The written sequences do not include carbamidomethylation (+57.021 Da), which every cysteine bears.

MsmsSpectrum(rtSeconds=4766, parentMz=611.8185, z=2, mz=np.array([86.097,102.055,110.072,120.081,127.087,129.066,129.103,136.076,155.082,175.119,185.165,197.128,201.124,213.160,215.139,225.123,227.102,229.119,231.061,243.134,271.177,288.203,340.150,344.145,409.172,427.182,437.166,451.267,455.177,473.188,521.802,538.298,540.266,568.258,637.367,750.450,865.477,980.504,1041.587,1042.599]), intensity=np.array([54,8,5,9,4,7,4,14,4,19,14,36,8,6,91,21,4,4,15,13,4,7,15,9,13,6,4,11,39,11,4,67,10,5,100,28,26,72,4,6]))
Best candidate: EIDDIVSYIR [99%]
Modified residues: none | Molecular formula: C54H87N13O19 | Theoretical neutral mass: 1221.6241 Da | Precursor mass error: -1.4 ppm | Precursor neutral mass: 1221.622 Da | Residues whose order the peaks leave open: E1-I2
Peak labels: 86.097 -> imm L/I | 102.055 -> a(1) | 136.076 -> imm Y | 175.119 -> y(1) | 185.165 -> internal-IV-CO | 201.124 -> internal-ID-CO | 213.160 -> internal-IV | 215.139 -> a(2) | 225.123 -> b(2)-H2O | 229.119 -> internal-ID | 231.061 -> internal-DD | 243.134 -> b(2) | 271.177 -> y(2)-NH3 | 288.203 -> y(2) | 340.150 -> b(3)-H2O | 344.145 -> internal-IDD | 451.267 -> y(3) | 455.177 -> b(4)-H2O | 473.188 -> b(4) | 538.298 -> y(4) | 568.258 -> b(5)-H2O | 637.367 -> y(5) | 750.450 -> y(6) | 865.477 -> y(7) | 980.504 -> y(8)

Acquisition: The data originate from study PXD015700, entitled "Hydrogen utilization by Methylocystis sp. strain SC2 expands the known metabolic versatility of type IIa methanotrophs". Sample source (organism): Methylocystis hydrogenophila. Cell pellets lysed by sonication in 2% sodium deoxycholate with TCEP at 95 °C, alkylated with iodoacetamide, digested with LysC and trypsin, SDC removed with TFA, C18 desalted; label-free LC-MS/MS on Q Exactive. Cleaved with trypsin. Mass spectrometer: Q Exactive.